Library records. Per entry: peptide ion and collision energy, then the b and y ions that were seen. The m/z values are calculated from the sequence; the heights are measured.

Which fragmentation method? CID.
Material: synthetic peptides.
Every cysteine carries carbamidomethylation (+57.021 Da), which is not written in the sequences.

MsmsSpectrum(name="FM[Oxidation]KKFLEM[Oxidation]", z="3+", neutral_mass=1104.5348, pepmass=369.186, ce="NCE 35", moz=[166.05,295.10,342.18,406.22,470.75,479.74], ab=[8,2,100,8,45,4], ion=["y(1)","y(2)","y(5)++","y(6)++","b(7)++","y(7)++"])

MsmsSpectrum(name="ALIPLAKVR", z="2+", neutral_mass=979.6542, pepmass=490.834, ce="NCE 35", moz=[175.12,185.13,274.19,293.71,298.21,342.23,395.27,398.77,402.28,403.78,455.32,473.32,579.39,586.40,683.46,796.54,806.55], ab=[1,15,1,2,9,95,2,44,3,6,3,87,1,3,100,5,1], ion=["y(1)","b(2)","y(2)","y(5)++","b(3)","y(6)++","b(4)","y(7)++","y(3)","b(8)++","y(8)++","y(4)","b(6)","y(5)","y(6)","y(7)","b(8)"])

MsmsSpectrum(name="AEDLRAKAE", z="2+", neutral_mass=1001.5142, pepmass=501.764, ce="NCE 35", moz=[148.06,201.09,219.10,316.11,328.67,344.21,347.19,392.72,401.72,418.23,428.24,466.25,574.33,585.30,656.34,687.41,784.43,802.44,855.47], ab=[5,20,21,15,3,76,4,12,48,6,100,14,11,15,9,19,52,30,7], ion=["y(1)","b(2)","y(2)","b(3)","b(6)++","y(6)++","y(3)","b(7)++","y(7)++","y(4)","b(8)++","y(8)++","y(5)","b(5)","b(6)","y(6)","b(7)","y(7)","b(8)"])

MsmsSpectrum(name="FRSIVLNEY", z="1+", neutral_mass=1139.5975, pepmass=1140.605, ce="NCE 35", moz=[391.21,425.17,504.29,538.25,603.36,637.32,716.45,750.40,830.49,959.53,993.54], ab=[3,2,3,4,8,2,12,2,21,100,8], ion=["b(3)","y(3)","b(4)","y(4)","b(5)","y(5)","b(6)","y(6)","b(7)","b(8)","y(8)"])

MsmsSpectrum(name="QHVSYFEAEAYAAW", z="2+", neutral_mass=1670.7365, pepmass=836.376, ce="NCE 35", moz=[266.12,276.13,347.17,365.19,452.23,481.72,546.24,581.27,581.76,615.29,663.29,698.81,710.31,734.33,762.36,772.35,781.35,891.40,910.39,962.44,1057.46,1091.48,1162.52,1220.53,1307.56,1325.58,1396.62,1467.65], ab=[1,17,7,2,3,1,2,11,5,4,30,87,26,37,11,5,8,11,4,14,6,26,2,3,4,26,100,2], ion=["b(2)","y(2)","y(3)","b(3)","b(4)","b(8)++","b(9)++","y(5)","b(10)++","b(5)","b(11)++","b(12)++","y(6)","b(13)++","b(6)","y(13)++","y(7)","b(7)","y(8)","b(8)","y(9)","b(9)","b(10)","y(10)","y(11)","b(11)","b(12)","b(13)"])

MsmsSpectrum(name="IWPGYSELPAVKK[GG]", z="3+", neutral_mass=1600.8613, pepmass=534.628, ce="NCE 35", moz=[300.17,328.71,385.25,389.25,488.32,559.36,603.33,617.31,651.86,656.41,744.90,833.38,946.47], ab=[28,28,3,2,3,2,1,1,100,26,3,12,6], ion=["b(2)","y(5)++","y(6)++","y(2)","y(3)","y(4)","y(10)++","b(5)","y(11)++","y(5)","y(12)++","b(7)","b(8)"])

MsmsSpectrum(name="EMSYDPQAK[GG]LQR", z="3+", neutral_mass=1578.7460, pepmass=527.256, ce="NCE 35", moz=[175.12,261.09,303.18,329.70,348.12,365.22,416.26,429.25,477.78,511.19,535.29,582.75,616.82,626.21,639.30,658.40,660.34,725.86,729.44], ab=[3,5,10,27,1,25,17,2,100,5,72,2,37,6,1,3,52,3,4], ion=["y(1)","b(2)","y(2)","y(4)++","b(3)","y(5)++","y(3)","y(6)++","y(7)++","b(4)","y(8)++","b(9)++","y(9)++","b(5)","b(10)++","y(4)","y(10)++","y(11)++","y(5)"])

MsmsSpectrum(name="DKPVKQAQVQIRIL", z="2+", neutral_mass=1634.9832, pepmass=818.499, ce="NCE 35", moz=[401.29,435.28,440.25,514.37,568.35,598.88,618.36,642.43,648.41,696.40,741.50,752.95,760.99,767.44,869.56,895.50,940.59,994.57,1068.65,1122.63,1196.75,1235.71,1295.82,1392.87], ab=[6,2,2,5,4,9,1,9,2,60,8,17,100,2,8,2,18,4,29,2,12,4,3,6], ion=["y(3)","y(7)++","b(4)","y(4)","b(5)","y(10)++","b(11)++","y(5)","y(11)++","b(6)","y(6)","b(13)++","y(13)++","b(7)","y(7)","b(8)","y(8)","b(9)","y(9)","b(10)","y(10)","b(11)","y(11)","y(12)"])